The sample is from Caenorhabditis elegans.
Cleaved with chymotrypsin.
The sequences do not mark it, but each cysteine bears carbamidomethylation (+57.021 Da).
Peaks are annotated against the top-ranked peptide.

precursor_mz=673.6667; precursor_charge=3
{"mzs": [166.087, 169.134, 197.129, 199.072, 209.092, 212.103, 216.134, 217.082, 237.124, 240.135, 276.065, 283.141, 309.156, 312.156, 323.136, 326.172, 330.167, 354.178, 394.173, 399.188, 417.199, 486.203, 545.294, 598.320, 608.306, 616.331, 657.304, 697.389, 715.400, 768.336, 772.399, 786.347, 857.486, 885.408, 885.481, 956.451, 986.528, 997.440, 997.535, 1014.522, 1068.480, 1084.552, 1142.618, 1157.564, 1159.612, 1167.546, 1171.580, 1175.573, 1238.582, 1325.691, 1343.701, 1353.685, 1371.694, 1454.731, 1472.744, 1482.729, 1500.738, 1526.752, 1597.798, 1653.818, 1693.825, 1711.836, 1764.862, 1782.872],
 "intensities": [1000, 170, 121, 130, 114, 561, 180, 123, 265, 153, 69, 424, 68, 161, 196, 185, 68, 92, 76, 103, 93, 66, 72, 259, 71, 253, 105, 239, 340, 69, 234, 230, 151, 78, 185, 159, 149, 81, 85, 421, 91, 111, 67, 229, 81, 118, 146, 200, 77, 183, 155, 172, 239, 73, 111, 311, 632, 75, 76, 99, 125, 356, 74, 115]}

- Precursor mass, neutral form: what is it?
  Neutral mass = 3 × (m/z − 1.00728) = 2017.978 Da.

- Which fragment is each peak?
  y1 at 166.087; y2 at 237.124; b2 at 217.082; b3 at 330.167; b4 at 417.199; b5 at 545.294; b6 at 616.331; b7 at 715.400; b11 at 1175.573; b13 at 1371.694; b14 at 1500.738; b15 at 1597.798; b16 at 1711.836; b17 at 1782.872; b2-H2O at 199.072; b3-H2O at 312.156; b4-H2O at 399.188; b6-H2O at 598.320; b7-H2O at 697.389; b10-H2O at 997.535; b11-H2O at 1157.564; b13-H2O at 1353.685; b14-H2O at 1482.729; b16-H2O at 1693.825; b17-H2O at 1764.862; a13 at 1343.701; a14 at 1472.744; int(PV-CO) at 169.134; int(PV) at 197.129; int(PN) at 212.103; int(SK) at 216.134; int(DC) at 276.065; int(PNA) at 283.141; int(PVE) at 326.172; int(PNAA) at 354.178; int(CPVE) at 486.203; int(PVEPNA) at 608.306

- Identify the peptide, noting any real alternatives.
  ESLSKAVGKDCPVEPNAAF 99%